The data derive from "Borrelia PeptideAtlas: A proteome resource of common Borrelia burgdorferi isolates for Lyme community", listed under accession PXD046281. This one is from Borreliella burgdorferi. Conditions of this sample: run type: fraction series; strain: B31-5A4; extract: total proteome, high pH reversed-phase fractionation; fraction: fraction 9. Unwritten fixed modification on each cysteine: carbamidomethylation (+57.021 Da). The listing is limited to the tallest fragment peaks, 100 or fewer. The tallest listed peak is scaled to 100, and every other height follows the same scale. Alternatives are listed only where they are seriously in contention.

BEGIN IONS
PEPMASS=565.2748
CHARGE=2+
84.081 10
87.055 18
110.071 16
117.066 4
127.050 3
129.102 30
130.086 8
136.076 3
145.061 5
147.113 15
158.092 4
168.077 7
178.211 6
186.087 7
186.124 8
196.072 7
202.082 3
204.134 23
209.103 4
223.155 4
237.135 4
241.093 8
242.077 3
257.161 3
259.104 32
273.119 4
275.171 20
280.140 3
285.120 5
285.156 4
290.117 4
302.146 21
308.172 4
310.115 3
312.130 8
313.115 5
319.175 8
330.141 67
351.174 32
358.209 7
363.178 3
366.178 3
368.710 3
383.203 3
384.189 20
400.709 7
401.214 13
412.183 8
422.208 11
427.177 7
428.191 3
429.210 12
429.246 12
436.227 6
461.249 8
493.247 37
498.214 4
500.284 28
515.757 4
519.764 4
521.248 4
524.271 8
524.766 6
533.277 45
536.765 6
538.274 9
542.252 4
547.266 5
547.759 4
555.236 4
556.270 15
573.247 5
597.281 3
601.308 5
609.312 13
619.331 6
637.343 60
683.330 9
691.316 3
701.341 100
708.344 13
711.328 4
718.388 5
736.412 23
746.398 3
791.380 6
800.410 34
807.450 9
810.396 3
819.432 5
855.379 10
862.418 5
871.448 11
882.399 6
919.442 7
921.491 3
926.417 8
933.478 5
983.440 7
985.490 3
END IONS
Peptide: GSNAVHAAM(ox)AGK - almost certain
Modifications: oxidation on M9
Elemental formula: C45H76N16O16S
Theoretical neutral mass: 1128.5346 Da
Precursor mass error: +0.4 ppm
Intensity explained: 82%
Backbone bonds with an ion: 10 of 11
Measured neutral mass: 1128.535 Da
Residues the ladder does not order: H6-A7
Fragment matches: 84.081 Imm-K-NH3; 87.055 Imm-N; 110.071 Imm-H; 117.066 a2+; 127.050 b2-H2O+; 129.102 y1-H2O+; 130.086 y1-NH3+; 145.061 b2+; 147.113 y1+; 158.092 int(NA-CO); 186.087 int(NA); 186.124 y2-H2O+; 202.082 int(SN); 204.134 y2+; 209.103 int(HA); 237.135 int(VH); 241.093 b3-H2O+; 242.077 b3-NH3+; 257.161 y3-H2O+; 259.104 b3+; 273.119 int(SNA); 275.171 y3+; 280.140 int(HAA); 285.156 int(NAV); 290.117 int(AAM(ox)); 302.146 a4+; 308.172 int(AVH); 312.130 b4-H2O+; 313.115 b4-NH3+; 319.175 y7-CH4SO++; 330.141 b4+; 351.174 y7++; 358.209 y4-CH4SO+; 368.710 y8-CH4SO++; 400.709 y8++; 401.214 a5+; 412.183 b5-NH3+; 422.208 y4+; 427.177 int(HAAM(ox)); 428.191 b9++; 429.210 b5+; 429.246 y5-CH4SO+; 436.227 y9++; 493.247 y5+; 500.284 y6-CH4SO+; 533.277 prec-CH4SO++; 536.765 y11++; 556.270 prec-H2O++; 637.343 y7-CH4SO+; 691.316 b8-NH3+; 701.341 y7+; 708.344 b8+; 736.412 y8-CH4SO+; 791.380 b9-CH4SO+; 800.410 y8+; 807.450 y9-CH4SO+; 855.379 b9+; 862.418 b10-CH4SO+; 871.448 y9+; 919.442 b11-CH4SO+; 921.491 y10-CH4SO+; 926.417 b10+; 983.440 b11+; 985.490 y10+